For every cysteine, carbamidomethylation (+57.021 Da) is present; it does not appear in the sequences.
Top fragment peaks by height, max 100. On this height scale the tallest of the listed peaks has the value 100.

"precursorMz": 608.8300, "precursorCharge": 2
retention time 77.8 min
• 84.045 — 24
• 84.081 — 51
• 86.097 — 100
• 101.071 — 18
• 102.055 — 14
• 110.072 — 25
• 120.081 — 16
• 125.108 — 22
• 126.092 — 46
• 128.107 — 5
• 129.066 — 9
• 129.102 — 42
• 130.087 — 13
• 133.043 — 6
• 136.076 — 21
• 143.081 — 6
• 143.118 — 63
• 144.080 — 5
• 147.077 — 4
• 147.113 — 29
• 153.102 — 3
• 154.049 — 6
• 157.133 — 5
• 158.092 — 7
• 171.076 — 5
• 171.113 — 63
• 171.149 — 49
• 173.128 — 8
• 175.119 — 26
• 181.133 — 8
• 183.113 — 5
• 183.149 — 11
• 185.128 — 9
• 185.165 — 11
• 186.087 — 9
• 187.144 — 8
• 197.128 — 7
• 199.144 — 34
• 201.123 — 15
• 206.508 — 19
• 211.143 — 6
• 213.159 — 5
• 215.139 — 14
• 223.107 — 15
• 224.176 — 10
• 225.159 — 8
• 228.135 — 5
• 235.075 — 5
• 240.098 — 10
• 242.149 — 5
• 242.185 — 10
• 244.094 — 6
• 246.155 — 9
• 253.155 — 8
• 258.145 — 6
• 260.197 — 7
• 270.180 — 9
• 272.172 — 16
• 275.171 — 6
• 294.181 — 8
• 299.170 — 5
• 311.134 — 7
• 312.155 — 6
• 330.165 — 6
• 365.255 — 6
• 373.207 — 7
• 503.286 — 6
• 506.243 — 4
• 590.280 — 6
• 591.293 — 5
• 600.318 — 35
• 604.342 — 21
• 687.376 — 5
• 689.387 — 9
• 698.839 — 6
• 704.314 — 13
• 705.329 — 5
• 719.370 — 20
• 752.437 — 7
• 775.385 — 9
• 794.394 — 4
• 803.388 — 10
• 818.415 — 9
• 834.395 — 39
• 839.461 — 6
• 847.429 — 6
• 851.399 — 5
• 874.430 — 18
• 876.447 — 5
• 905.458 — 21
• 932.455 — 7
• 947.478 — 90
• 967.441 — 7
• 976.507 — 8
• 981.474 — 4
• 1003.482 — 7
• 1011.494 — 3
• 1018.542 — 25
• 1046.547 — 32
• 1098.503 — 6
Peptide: (+42.01)-KVIDDTNITR (confidence 99%)
Elemental formula: C51H89N15O19
Intensity explained: 39%
Bond coverage: 6 of 9
From protein: Keratin, type I cytoskeletal 18 (KRT18, P05783)
Protein positions: 187-196
Protein's organism: Homo sapiens
Observed mass: 1215.645 Da
Residues the ladder does not order: T6-T9
Annotation: 84.081 is immonium K-NH3, 86.097 is immonium L/I, 143.118 is a1, 158.092 is y1-NH3, 171.113 is b1, 175.119 is y1, 242.185 is a2, 253.155 is b2-NH3, 270.180 is b2, 365.255 is b3-H2O, 600.318 is p-NH3++, 604.342 is y5, 719.370 is y6, 834.395 is y7, 947.478 is y8, 1046.547 is y9

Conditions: Derived from Homo sapiens. The sample: strain: OVISE; material: cultured cells; genotype: ARID1A mutant with tet-inducible wild-type ARID1A; treatment: doxycycline (ARID1A induction); dose: 1 µg/ml; time: 96 h; medium: RPMI 1640 with 10% fetal calf serum. The protease used was trypsin. Fragment ions were generated by HCD.